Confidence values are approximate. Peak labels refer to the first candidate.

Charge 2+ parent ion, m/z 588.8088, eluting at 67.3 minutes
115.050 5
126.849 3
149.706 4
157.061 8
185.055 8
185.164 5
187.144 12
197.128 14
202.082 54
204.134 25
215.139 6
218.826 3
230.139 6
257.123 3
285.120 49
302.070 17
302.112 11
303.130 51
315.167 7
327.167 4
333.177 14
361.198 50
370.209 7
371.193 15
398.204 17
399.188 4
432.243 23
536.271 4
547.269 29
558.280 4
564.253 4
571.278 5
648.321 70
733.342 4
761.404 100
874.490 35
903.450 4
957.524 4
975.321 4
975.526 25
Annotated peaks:
185.055 → b2-NH3
187.144 → internal-TL-CO
197.128 → internal-TL-H2O
202.082 → b2
204.134 → y2
215.139 → internal-TL
285.120 → b3-H2O
303.130 → b3
315.167 → y3-H2O
333.177 → y3
398.204 → b4-H2O
399.188 → b4-NH3
432.243 → y4
547.269 → y5
648.321 → y6
761.404 → y7
874.490 → y8
957.524 → y9-H2O
975.526 → y9
Peptide: SNTLLTDVEGK
Match probability: 0.99
Modifications: none
Chemical formula: C49H85N13O20
Mass error: -0.3 ppm
Protein match: Chemotaxis protein (BSQ49_08335, A0A3S6QQ50)
Location: 63-73
Precursor neutral mass: 1175.603 Da
Stretches of unproven order: S1-N2, G10-K11

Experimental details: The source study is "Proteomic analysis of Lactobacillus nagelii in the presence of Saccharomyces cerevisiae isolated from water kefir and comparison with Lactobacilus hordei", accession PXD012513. Conditions of this sample: organism: Liquorilactobacillus hordei; strain: TMW 1.1822; material: whole culture cells; treatment: none (single culture); time: 10 hour; medium: water kefir medium. The digestion used trypsin. Spectra were recorded on Q Exactive HF using HCD fragmentation.